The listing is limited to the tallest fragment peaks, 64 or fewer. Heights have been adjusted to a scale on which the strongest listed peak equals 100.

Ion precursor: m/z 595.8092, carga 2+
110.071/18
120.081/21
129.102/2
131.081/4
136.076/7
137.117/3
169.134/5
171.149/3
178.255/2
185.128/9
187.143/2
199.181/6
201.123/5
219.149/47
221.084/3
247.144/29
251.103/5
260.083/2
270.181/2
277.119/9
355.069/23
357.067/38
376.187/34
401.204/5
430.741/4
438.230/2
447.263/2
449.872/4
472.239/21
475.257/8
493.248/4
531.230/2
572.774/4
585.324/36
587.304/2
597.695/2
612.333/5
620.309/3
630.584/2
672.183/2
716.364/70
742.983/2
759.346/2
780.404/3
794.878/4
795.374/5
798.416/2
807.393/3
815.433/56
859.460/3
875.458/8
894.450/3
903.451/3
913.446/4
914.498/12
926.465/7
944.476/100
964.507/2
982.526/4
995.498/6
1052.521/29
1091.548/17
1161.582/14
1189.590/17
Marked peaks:
ion	m/z
y1 +R[Label:13C(6)15N(4)]	185.128
y3 +TD	401.204
y4 +A	472.239
y5 +L	585.324
y6 +M	716.364
y7 +V	815.433
y8 +E	944.476
y9 +F	1091.548
b2 +VF	247.144
b3 +E	376.187
b4 +V	475.257
y8-H2O	926.465
a2	219.149
a4	447.263
int. FE	277.119
F immonium	120.081
ID: VFEVMLATDR[Label:13C(6)15N(4)], probability 99%
Precursor mass error: -0.2 ppm | Matched intensity: 62% | Protein match: Protein-L-isoaspartate(D-aspartate) O-methyltransferase (PCMT1, P22061) | Position in protein: 28-37 | Taxon: Homo sapiens | Observed mass: 1189.604 Da | Residues whose order the peaks leave open: T8-D9

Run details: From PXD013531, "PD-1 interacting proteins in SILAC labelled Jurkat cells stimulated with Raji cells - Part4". The sample under study is from Homo sapiens. Sample details: strain: Jurkat T cells with heavy-labelled Raji B cells; material: PD-1-OST affinity-purified complexes from cell lysate; extract: Strep-Tactin affinity purification. Enzyme used for proteolysis: trypsin. Tandem mass spectra were obtained on Orbitrap Fusion Lumos. The software merged each recognised isotope cluster into one peak at charge 1.